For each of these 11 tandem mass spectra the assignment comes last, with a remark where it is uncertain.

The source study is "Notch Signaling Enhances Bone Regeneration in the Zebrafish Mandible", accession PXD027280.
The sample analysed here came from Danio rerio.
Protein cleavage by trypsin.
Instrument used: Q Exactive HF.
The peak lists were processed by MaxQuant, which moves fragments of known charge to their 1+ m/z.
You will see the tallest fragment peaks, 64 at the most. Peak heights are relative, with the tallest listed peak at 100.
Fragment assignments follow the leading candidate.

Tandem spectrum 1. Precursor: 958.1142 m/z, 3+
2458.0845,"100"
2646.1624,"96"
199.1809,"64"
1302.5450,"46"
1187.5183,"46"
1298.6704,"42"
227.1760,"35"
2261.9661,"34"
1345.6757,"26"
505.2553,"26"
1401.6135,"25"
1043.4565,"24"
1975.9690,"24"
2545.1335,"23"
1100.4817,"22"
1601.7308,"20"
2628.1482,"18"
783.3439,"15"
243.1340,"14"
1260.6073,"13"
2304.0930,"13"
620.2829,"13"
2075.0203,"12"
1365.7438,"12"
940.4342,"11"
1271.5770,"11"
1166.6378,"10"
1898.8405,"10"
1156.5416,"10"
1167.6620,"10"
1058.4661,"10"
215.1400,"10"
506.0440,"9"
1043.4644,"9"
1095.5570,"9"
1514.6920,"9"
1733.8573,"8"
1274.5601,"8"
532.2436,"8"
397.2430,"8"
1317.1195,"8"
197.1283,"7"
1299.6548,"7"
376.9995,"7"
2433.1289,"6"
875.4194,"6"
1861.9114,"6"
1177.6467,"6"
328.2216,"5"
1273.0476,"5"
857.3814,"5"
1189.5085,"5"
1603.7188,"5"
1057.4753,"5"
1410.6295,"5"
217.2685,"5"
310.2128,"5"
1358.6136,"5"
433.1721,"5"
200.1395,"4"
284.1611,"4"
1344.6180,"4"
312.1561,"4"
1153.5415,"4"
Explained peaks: {"505.2553": "y4", "620.2829": "y5", "783.3439": "y6", "1043.4644": "y8", "1100.4817": "y9", "1187.5183": "y10", "1302.5450": "y11", "1401.6135": "y12", "1514.6920": "y13", "1601.7308": "y14", "2261.9661": "y19", "2458.0845": "y21", "2545.1335": "y22", "2646.1624": "y23", "227.1760": "b2", "328.2216": "b3", "2628.1482": "y23-H2O", "310.2128": "b3-H2O", "397.2430": "b4-H2O", "199.1809": "a2", "197.1283": "internal PV", "215.1400": "internal IT", "284.1611": "internal SPV"}
Proposed peptide: IITSPVFTDC[Carbamidomethyl]HSLVDSGPYYDAC[Carbamidomethyl]VR [0.99]
Molecular formula: C126H190N32O41S2
Calculated monoisotopic mass: 2871.3208 Da
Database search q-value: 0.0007
Taxon: Danio rerio

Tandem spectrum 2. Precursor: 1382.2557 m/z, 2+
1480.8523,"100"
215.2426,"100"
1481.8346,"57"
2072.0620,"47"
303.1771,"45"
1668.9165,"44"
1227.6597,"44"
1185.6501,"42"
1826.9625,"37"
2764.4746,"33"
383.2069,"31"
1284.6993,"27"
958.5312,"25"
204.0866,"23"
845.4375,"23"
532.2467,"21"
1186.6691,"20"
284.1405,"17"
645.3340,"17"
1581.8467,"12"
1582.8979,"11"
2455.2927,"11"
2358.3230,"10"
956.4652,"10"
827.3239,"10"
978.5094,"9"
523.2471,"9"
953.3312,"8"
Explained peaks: {"303.1771": "y2", "532.2467": "y4", "645.3340": "y5", "845.4375": "y7", "958.5312": "y8", "1185.6501": "y11", "1480.8523": "y14", "1668.9165": "y16", "1826.9625": "y18", "2072.0620": "y21", "1227.6597": "y24++", "284.1405": "internal PW", "383.2069": "internal PWV"}
Proposed peptide: VPIPWVSGTSASTPVVGGILSLINDQR [0.90]
Molecular formula: C124H203N33O38
Calculated monoisotopic mass: 2762.4967 Da
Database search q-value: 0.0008
Taxon: Danio rerio

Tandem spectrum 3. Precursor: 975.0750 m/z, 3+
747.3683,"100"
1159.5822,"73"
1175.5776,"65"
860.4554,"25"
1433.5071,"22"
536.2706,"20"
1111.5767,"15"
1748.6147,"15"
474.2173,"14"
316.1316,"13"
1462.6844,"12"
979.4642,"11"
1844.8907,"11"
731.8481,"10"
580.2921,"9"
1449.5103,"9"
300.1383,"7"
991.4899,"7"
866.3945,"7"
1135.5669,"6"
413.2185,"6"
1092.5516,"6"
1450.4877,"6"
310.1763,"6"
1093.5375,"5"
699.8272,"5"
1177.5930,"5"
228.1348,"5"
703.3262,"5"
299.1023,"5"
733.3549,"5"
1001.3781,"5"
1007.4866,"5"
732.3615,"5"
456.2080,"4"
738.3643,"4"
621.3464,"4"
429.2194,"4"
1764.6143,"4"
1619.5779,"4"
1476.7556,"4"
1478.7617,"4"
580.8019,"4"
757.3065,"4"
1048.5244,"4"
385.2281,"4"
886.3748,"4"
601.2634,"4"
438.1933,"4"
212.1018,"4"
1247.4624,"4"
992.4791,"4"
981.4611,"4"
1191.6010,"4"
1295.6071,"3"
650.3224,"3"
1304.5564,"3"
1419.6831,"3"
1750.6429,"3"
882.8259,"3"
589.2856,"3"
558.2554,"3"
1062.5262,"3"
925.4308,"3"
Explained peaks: {"310.1763": "y2", "536.2706": "y4", "650.3224": "y5", "747.3683": "y6", "860.4554": "y7", "991.4899": "y8", "1062.5262": "y9", "1159.5822": "y10", "580.2921": "y10++", "456.2080": "b4", "757.3065": "b6", "1001.3781": "b8", "1449.5103": "b12", "1764.6143": "b14", "882.8259": "b14++", "438.1933": "b4-H2O", "212.1018": "internal PN", "300.1383": "internal PAM", "316.1316": "internal EW", "413.2185": "internal PAMI", "601.2634": "internal PNPEY"}
Proposed peptide: KPDDWDEDM[Oxidation]DGEWEPAMIPNPEYK [0.90]
Molecular formula: C128H179N29O46S2
Calculated monoisotopic mass: 2922.2000 Da
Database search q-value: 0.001
Taxon: Danio rerio

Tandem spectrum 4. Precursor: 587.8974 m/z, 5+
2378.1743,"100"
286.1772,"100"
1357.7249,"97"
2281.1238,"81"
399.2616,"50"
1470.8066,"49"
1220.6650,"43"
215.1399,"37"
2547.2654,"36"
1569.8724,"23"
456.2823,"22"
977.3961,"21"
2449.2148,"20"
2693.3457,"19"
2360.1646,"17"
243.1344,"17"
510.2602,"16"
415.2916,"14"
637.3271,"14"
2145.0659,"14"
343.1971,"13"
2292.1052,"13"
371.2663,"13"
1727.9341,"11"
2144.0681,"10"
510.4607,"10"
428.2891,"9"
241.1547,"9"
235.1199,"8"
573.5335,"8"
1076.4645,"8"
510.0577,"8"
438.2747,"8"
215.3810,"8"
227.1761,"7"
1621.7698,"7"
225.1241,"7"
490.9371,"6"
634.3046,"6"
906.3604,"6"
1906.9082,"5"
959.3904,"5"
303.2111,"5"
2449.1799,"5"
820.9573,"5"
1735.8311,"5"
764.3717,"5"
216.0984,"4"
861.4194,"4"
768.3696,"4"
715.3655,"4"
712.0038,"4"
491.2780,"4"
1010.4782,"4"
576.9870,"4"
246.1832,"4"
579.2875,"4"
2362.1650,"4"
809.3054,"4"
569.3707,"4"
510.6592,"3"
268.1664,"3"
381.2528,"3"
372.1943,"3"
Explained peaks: {"246.1832": "y2", "1220.6650": "y11", "1357.7249": "y12", "1470.8066": "y13", "490.9371": "y13+++", "1569.8724": "y14", "820.9573": "y15++", "1727.9341": "y16", "2144.0681": "y20", "715.3655": "y20+++", "2281.1238": "y21", "2378.1743": "y22", "2449.2148": "y23", "510.0577": "y24^5", "2693.3457": "y25", "243.1344": "b2", "2360.1646": "y22-H2O", "225.1241": "b2-H2O", "372.1943": "b3-H2O", "215.1399": "a2", "235.1199": "internal PH", "510.2602": "y24^5 13C", "510.4607": "y24^5 13C2", "510.6592": "y24^5 13C3", "2145.0659": "y20 13C"}
Proposed peptide: ELFPAPHGDDESAVLHGLRPGTEYTVK [0.90]
Molecular formula: C131H199N35O42
Calculated monoisotopic mass: 2934.4512 Da
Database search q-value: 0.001
Taxon: Danio rerio

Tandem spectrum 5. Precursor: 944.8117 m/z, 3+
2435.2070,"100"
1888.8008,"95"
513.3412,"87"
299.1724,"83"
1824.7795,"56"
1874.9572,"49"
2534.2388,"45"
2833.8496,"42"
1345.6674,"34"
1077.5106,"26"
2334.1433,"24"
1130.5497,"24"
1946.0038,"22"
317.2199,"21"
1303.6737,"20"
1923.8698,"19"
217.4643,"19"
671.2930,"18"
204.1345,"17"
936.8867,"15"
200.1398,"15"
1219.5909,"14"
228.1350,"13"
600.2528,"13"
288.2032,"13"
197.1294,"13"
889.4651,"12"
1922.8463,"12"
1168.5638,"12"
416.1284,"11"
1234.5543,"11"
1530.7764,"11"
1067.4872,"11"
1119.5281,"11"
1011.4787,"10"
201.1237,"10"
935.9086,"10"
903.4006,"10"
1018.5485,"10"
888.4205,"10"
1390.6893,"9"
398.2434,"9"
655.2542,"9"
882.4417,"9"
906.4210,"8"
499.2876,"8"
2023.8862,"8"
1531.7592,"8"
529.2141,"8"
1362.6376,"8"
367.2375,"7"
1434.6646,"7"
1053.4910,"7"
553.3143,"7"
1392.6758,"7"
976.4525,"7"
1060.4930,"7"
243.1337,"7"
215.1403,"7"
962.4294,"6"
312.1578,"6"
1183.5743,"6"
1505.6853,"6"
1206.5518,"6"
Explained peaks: {"204.1345": "y2", "317.2199": "y3", "513.3412": "y5", "1130.5497": "y10", "1390.6893": "y12", "889.4651": "y15++", "1874.9572": "y16", "1946.0038": "y17", "2334.1433": "y20", "2435.2070": "y21", "2534.2388": "y22", "299.1724": "b3", "398.2434": "b4", "499.2876": "b5", "197.1294": "internal VP", "200.1398": "internal QV-CO", "201.1237": "internal VT", "228.1350": "internal QV", "367.2375": "internal PVIG"}
Proposed peptide: GIQVTC[Carbamidomethyl]EVAPHHLFLC[Carbamidomethyl]EDNVPVIGK [0.90]
Molecular formula: C125H198N34O37S2
Calculated monoisotopic mass: 2831.4099 Da
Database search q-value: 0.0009
Taxon: Danio rerio

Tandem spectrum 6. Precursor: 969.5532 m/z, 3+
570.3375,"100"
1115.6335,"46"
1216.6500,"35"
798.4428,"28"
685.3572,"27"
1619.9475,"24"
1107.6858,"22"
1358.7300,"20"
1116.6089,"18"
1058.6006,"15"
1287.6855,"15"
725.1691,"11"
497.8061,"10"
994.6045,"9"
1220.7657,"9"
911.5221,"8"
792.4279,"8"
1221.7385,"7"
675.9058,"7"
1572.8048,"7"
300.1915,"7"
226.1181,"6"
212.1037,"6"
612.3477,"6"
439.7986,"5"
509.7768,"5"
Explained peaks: {"570.3375": "y5", "685.3572": "y6", "798.4428": "y7", "911.5221": "y8", "1058.6006": "y9", "1115.6335": "y10", "1216.6500": "y11", "1287.6855": "y12", "1358.7300": "y13", "994.6045": "b10", "497.8061": "b10++", "1107.6858": "b11", "1220.7657": "b12", "1619.9475": "b16", "300.1915": "internal SLV"}
Proposed peptide: GILRPGTSLVLLEAQAATGFIIDPIANR [0.90]
Molecular formula: C131H220N36O38
Calculated monoisotopic mass: 2905.6389 Da
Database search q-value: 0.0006
Taxon: Danio rerio

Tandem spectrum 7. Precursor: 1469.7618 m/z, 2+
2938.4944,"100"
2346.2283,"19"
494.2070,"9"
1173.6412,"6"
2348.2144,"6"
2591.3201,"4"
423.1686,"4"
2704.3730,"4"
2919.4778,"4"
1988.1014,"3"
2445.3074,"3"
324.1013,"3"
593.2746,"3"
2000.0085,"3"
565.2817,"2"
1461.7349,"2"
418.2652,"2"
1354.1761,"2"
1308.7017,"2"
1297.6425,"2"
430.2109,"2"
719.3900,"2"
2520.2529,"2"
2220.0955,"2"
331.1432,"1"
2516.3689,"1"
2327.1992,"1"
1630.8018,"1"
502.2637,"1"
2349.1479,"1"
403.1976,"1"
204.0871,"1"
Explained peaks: {"418.2652": "y4", "719.3900": "y7", "1308.7017": "y12", "1988.1014": "y18", "2346.2283": "y21", "1173.6412": "y21++", "2445.3074": "y22", "2516.3689": "y23", "324.1013": "b2", "423.1686": "b3", "494.2070": "b4", "593.2746": "b5", "1630.8018": "b14", "2220.0955": "b19", "565.2817": "a5", "2938.4944": "p", "331.1432": "internal C[Carbamidomethyl]VA", "430.2109": "internal C[Carbamidomethyl]VAV"}
Proposed peptide: YC[Carbamidomethyl]VAVPTC[Carbamidomethyl]PAELLRPIHEIATEAISK [0.90]
Molecular formula: C130H212N34O39S2
Calculated monoisotopic mass: 2937.5092 Da
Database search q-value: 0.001

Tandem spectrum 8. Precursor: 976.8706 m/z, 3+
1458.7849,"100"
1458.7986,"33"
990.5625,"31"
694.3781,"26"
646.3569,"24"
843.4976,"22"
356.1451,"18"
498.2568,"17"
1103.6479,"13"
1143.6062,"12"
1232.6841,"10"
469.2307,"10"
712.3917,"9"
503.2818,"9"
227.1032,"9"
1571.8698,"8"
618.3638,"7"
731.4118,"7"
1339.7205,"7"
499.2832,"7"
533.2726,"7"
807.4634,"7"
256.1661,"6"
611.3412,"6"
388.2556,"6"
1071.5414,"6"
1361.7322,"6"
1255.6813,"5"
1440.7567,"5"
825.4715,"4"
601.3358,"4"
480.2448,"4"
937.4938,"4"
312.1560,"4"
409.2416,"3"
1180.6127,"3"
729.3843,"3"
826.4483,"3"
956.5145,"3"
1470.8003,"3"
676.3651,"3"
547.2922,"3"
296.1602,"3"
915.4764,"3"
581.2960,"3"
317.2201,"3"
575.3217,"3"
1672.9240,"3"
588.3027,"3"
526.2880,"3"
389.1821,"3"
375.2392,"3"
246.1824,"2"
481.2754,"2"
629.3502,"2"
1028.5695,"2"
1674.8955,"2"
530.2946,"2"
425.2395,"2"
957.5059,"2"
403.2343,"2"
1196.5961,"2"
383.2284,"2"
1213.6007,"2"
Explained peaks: {"246.1824": "y2", "317.2201": "y3", "388.2556": "y4", "503.2818": "y5", "843.4976": "y8", "990.5625": "y9", "1103.6479": "y10", "1232.6841": "y11", "1361.7322": "y12", "1458.7849": "y13", "1571.8698": "y14", "1672.9240": "y15", "256.1661": "b3", "403.2343": "b4", "547.2922": "b6", "646.3569": "b7", "1028.5695": "b11", "1143.6062": "b12", "712.3917": "y7-H2O", "1339.7205": "b14-H2O", "375.2392": "a4", "618.3638": "a7", "227.1032": "internal PE", "356.1451": "internal PEE", "383.2284": "internal PATL", "469.2307": "internal LPEE", "498.2568": "internal PATLD", "611.3412": "internal PATLDI", "729.3843": "internal PEELFL"}
Proposed peptide: LAAFSGVPATLDITLPEELFLNIDAAVK [0.99]
Molecular formula: C136H218N30O41
Calculated monoisotopic mass: 2927.5896 Da
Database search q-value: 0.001
Taxon: Danio rerio

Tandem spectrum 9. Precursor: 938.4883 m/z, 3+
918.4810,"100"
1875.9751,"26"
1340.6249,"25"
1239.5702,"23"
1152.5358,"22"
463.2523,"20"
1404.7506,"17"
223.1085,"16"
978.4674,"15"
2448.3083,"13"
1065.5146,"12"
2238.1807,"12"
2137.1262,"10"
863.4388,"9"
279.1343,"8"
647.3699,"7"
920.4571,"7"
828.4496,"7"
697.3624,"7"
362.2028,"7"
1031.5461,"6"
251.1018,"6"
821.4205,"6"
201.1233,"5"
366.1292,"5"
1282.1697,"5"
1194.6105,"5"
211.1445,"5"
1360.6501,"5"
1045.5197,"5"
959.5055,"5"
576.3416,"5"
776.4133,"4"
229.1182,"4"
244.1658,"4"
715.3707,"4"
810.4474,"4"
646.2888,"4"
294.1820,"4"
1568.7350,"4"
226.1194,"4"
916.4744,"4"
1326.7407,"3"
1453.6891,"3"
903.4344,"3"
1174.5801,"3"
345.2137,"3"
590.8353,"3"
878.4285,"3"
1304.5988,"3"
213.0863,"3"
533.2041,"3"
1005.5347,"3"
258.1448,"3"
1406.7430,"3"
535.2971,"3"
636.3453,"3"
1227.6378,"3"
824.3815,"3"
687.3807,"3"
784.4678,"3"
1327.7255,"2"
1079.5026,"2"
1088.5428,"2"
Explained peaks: {"535.2971": "y4", "636.3453": "y5", "821.4205": "y7", "918.4810": "y8", "1031.5461": "y9", "1194.6105": "y10", "1404.7506": "y12", "2137.1262": "y18", "2238.1807": "y19", "2448.3083": "y21", "1282.1697": "y22++", "251.1018": "b2", "366.1292": "b3", "824.3815": "b7", "1065.5146": "b9", "223.1085": "a2", "201.1233": "internal TV", "211.1445": "internal PL", "213.0863": "internal DP", "362.2028": "internal LTF"}
Proposed peptide: SYDPLTFIQTDKPIYIPGQTVNFR [0.99]
Molecular formula: C131H197N31O38
Calculated monoisotopic mass: 2812.4436 Da
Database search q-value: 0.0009
Taxon: Danio rerio

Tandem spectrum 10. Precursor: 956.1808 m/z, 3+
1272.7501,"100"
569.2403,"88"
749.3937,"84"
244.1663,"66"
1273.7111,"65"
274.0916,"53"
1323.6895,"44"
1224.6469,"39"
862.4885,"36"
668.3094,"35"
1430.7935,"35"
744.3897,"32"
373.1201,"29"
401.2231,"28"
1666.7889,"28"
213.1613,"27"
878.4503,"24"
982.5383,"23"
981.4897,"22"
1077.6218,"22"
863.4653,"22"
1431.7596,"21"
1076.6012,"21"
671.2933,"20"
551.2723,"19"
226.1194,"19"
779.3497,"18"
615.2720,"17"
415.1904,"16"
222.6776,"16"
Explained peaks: none made
Proposed peptide: no peptide assigned

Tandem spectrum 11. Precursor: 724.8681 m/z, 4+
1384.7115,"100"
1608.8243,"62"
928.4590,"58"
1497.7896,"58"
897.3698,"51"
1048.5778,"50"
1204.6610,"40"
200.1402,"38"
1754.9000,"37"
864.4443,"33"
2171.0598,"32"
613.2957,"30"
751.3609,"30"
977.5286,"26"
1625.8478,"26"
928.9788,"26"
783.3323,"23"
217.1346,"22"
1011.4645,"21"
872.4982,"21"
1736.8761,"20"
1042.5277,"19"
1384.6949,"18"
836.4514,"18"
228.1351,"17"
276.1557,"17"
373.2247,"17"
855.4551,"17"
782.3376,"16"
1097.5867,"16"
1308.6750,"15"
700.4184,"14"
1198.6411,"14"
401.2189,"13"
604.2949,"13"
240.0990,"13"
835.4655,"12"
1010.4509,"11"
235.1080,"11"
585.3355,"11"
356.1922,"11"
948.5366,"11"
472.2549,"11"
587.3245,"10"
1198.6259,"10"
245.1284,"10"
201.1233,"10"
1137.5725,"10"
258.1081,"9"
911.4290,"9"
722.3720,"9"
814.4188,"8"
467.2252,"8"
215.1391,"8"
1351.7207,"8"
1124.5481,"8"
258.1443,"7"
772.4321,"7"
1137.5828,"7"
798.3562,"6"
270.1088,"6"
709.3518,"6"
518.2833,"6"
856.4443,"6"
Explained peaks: none made
Proposed peptide: unknown